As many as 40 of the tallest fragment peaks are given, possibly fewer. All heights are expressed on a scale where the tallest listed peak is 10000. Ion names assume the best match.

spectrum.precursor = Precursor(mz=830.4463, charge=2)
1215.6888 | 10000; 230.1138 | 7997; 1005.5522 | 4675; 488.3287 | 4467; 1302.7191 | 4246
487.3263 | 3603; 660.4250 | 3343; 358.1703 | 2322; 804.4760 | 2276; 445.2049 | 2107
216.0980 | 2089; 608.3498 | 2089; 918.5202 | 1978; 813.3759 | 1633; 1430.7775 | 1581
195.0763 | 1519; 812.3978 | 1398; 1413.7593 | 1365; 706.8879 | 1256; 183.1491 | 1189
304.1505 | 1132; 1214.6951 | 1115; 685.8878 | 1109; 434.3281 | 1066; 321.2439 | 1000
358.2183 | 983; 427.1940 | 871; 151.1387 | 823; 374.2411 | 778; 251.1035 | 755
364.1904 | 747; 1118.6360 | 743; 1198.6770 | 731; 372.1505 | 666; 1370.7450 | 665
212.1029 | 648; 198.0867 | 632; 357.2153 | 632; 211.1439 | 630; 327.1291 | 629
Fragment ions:
151.1387 y1
321.2439 y3
434.3281 y4
660.4250 y6
804.4760 y8
918.5202 y9
1005.5522 y10
1118.6360 y11
1215.6888 y12
608.3498 y12^2
1302.7191 y13
1430.7775 y14
230.1138 b2
358.1703 b3
445.2049 b4
1413.7593 y14-17
706.8879 y14-18^2
212.1029 b2-18
427.1940 b4-18
183.1491 internal PI-28
198.0867 internal QS-18
211.1439 internal PI
216.0980 internal QS
Proposed peptide: TQQSPISNGSPELGIK(+4) (0.99)
PTMs: a SILAC label on K16 | Formula: C70H114[2H]4N20O26 | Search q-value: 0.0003 | Source protein: ETS-related transcription factor Elf-2 (ELF2, Q15723) | Residues the ladder does not order: T1-Q2, G9-S10, P11-E12, G14-I15

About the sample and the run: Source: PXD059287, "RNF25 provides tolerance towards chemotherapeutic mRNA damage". The sample under study is from Homo sapiens. Experimental condition: strain: HAP1; material: cells; dose: 5 µM; time: 4 hours; extract: diGly (ubiquitin remnant) peptide enrichment. Digest: trypsin. Peptides were fragmented with HCD and the spectra were recorded on Q Exactive Plus.